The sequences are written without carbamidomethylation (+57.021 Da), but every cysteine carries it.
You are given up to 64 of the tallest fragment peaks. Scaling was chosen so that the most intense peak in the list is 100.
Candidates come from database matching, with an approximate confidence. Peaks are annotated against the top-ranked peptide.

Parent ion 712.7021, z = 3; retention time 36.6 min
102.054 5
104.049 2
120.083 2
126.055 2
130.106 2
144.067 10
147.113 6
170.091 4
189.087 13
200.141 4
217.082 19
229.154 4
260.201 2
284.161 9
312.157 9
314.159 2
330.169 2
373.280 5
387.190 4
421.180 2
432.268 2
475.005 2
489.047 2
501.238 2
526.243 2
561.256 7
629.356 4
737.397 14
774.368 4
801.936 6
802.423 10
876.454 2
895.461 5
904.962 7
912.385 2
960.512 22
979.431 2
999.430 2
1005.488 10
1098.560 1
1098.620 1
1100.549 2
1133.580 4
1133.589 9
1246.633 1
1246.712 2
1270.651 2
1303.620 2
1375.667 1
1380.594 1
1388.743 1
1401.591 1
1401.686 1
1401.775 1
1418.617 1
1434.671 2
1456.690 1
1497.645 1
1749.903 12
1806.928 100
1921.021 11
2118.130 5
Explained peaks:
- y1 +K, 147.113
- y2 +L, 260.201
- y3 +L, 373.280
- y7, 876.454
- y8 +E, 1005.488
- y9 +K, 1133.589
- y12 2+ +NIL, 737.397
- y13 2+ +E, 801.936
- y14 +F, 1749.903
- y15 +G, 1806.928
- y16 2+ +I, 960.512
- b2 +DT, 217.082
- b3 +I, 330.169
- b4 +G, 387.190
- y15-NH3 2+, 895.461
- b3-H2O, 312.157
- a2, 189.087
- E immonium, 102.054
- F immonium, 120.083
Hits:
#1 DTIGFENILKENEEMLLK (99%)
Modified residues: none | Monoisotopic mass: 2135.0820 Da | Precursor mass error: +1.1 ppm | Matched intensity: 64% | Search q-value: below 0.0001 | Measured neutral mass: 2135.084 Da | Residues whose order the peaks leave open: D1-T2, N7-L9, N12-M15

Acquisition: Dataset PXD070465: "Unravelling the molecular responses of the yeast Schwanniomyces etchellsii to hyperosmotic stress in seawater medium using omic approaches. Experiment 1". Recorded for this sample: organism: Schwanniomyces etchellsii; strain: CECT 11406; material: yeast cells. Enzymatic digestion was performed using trypsin. The measurements were made on TripleTOF 6600+.